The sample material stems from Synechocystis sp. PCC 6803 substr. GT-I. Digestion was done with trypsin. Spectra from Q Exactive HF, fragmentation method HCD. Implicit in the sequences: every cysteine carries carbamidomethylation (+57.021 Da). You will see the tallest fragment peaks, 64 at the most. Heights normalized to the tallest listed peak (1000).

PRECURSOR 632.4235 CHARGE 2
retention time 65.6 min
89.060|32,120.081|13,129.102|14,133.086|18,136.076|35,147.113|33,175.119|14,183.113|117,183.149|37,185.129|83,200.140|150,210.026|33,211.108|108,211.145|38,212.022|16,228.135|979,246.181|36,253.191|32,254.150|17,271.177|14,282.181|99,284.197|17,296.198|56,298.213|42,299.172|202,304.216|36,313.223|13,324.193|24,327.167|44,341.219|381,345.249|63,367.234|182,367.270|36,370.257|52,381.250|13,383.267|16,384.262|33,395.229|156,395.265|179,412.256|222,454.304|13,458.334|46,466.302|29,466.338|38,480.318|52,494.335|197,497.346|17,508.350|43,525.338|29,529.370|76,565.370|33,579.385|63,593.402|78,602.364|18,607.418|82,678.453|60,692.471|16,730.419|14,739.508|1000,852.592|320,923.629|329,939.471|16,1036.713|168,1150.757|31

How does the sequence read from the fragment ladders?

The precursor ion (m/z 632.4235, charge 2+) has a neutral mass of 1262.832 Da.

The y ladder begins at 19.018 (water plus a proton) and is read from the C-terminus:
y1 147.113: +128.095 = K
y2 246.181: +99.068 = V
y3 345.249: +99.068 = V
y4 458.334: +113.085 = L/I
y5 529.370: +71.036 = A
y7 739.508: +210.138 = perhaps L/I + P (order unknown)
y8 852.592: +113.084 = L/I
y9 923.629: +71.037 = A
y10 1036.713: +113.084 = L/I
y11 1150.757: +114.044 = N
Step from the final y ion to the whole peptide (MH+): 113.08 = L/I

Here is the b series, read from the N-terminus and starting from a proton (1.007):
b2 228.135: +227.128 = perhaps A + R, or L/I + N, or Q + V (order unknown)
b3 341.219: +113.084 = L/I
b4 412.256: +71.037 = A
b5 525.338: +113.082 = L/I

These steps get as far as LNLAL[gap 210.138]ALVVK, leaving the gaps open. Mass does not tell L from I, so L stands for either.

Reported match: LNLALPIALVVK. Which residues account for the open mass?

210.138: PI, 210.137 by calculation
Peptide mass: 1262.833 Da (calculated).

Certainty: 0.99
What each peak is:
147.113	y1
246.181	y2
345.249	y3
458.334	y4
529.370	y5
739.508	y7
370.257	y7 2+
852.592	y8
923.629	y9
1036.713	y10
1150.757	y11
228.135	b2
341.219	b3
412.256	b4
525.338	b5
129.102	y1-H2O
211.108	b2-NH3
324.193	b3-NH3
395.229	b4-NH3
200.140	a2
313.223	a3
384.262	a4
497.346	a5
183.149	internal-LP-CO
185.129	internal-LA
211.145	internal-LP
282.181	internal-ALP
284.197	internal-ALV
298.213	internal-LAL
299.172	internal-NLA
383.267	internal-ALVV
395.265	internal-LALP
494.335	internal-PIALV
593.402	internal-PIALVV